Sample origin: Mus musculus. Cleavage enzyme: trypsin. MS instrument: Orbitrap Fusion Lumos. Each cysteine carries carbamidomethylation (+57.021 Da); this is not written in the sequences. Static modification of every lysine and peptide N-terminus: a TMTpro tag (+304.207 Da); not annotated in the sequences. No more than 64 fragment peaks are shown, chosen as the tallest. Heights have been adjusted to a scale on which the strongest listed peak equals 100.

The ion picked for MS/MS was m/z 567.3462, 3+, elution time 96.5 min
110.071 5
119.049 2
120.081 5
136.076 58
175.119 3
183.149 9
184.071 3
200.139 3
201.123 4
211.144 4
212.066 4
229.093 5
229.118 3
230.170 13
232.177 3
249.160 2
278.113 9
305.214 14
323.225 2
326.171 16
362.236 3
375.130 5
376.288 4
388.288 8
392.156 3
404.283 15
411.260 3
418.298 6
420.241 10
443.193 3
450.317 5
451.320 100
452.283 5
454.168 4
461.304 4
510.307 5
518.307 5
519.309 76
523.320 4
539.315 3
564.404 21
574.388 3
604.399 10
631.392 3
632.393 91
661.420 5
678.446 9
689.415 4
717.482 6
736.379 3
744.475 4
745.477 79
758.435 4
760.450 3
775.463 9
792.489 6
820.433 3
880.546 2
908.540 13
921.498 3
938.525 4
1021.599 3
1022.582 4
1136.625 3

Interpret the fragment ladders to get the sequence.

The 3+ precursor at m/z 567.3462 corresponds to a neutral mass of 1699.017 Da.

y series (read from the C-terminus; start 19.018, water plus a proton):
y1 451.320: +432.302 = K(+304.21)
y2 564.404: +113.084 = L/I
y3 678.446: +114.042 = N
y4 792.489: +114.043 = N
MH+ exceeds the last y ion by 907.54, corresponding to a stretch that the mass alone does not identify

For the b series, read from the N-terminus and start from a proton (1.007):
b1 404.283: +403.276 = V with the terminal +304.21
b2 519.309: +115.026 = D
b3 632.393: +113.084 = L/I
b4 745.477: +113.084 = L/I
b5 908.540: +163.063 = Y
b6 1022.582: +114.042 = N
b7 1136.625: +114.043 = N
Delta (MH+ - H2O - last b): 545.39 = maybe K(+304.21) + L/I; order not shown

VDILYNNIK matches; calculated mass 1699.017 Da. These steps cannot tell L from I.

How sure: very strong, 99%
Labelled peaks:
136.076 → imm(Y)
201.123 → int. DI-CO
229.093 → int. NN
229.118 → int. DI
278.113 → int. YN
305.214 → cleaved tag
376.288 → a1
392.156 → int. YNN
404.283 → b1
451.320 → y1
519.309 → b2
564.404 → y2
604.399 → a3
632.393 → b3
661.420 → y3-NH3
678.446 → y3
717.482 → a4
745.477 → b4
775.463 → y4-NH3
792.489 → y4
880.546 → a5
908.540 → b5
938.525 → y5-NH3
1022.582 → b6
1136.625 → b7